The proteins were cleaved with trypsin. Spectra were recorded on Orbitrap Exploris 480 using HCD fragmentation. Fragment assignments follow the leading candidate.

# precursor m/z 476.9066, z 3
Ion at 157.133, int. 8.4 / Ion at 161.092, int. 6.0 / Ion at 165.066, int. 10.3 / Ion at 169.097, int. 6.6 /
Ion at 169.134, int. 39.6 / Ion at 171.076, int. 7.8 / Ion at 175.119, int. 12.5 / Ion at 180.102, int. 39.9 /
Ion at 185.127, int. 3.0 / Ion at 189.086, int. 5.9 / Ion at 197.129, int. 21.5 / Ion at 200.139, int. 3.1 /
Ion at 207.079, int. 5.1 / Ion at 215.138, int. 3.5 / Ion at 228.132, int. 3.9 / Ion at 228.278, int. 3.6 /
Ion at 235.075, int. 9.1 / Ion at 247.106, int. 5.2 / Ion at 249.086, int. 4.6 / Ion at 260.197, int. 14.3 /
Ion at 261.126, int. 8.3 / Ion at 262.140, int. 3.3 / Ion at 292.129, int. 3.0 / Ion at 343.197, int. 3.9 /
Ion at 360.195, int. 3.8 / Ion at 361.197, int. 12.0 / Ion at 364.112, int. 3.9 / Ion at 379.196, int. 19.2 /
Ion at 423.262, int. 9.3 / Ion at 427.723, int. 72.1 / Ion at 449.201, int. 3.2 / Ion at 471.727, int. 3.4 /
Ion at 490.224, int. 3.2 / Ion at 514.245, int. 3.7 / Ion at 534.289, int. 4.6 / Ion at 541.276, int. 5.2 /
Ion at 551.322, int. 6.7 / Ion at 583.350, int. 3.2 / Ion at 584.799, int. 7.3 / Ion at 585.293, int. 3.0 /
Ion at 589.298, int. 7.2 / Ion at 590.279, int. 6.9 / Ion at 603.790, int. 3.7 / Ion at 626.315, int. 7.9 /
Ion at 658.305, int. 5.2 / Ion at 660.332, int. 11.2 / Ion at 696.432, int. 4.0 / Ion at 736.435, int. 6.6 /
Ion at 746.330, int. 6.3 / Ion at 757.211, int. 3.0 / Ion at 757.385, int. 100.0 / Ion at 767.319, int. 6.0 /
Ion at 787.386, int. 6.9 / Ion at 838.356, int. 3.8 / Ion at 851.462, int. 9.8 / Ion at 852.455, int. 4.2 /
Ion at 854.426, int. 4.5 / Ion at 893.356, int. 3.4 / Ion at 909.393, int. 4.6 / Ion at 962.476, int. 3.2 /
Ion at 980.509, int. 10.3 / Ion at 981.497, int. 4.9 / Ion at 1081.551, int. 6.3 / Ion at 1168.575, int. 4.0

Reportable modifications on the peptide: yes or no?
Yes. Mods: oxidation on M2 and carbamidomethylation on K7.

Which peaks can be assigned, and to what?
[(260.20, "y2"), (423.26, "y3"), (551.32, "y4"), (736.44, "y5"), (851.46, "y6"), (980.51, "y7"), (1081.55, "y8"), (541.28, "y8++"), (1168.58, "y9"), (584.80, "y9++"), (658.31, "y10++"), (261.13, "b2"), (449.20, "b4"), (534.29, "y4-NH3"), (962.48, "y7-H2O"), (626.32, "y10-CH4SO++"), (197.13, "b2-CH4SO")]

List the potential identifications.
IM[Oxidation]STEDK[Carbamidomethyl]QYLK, strong

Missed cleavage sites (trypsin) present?
Missed cleavages: none.

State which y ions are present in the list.
y2, y3, y4, y5, y6, y7, y8, y9 and y10.

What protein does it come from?
Low molecular mass lipoprotein PBMHP-6 (P09334), residues 161 to 171; the same sequence is also encoded elsewhere (other genes: 2).

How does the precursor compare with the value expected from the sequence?
Calculation gives m/z 476.9062, hence an error of +0.9 ppm.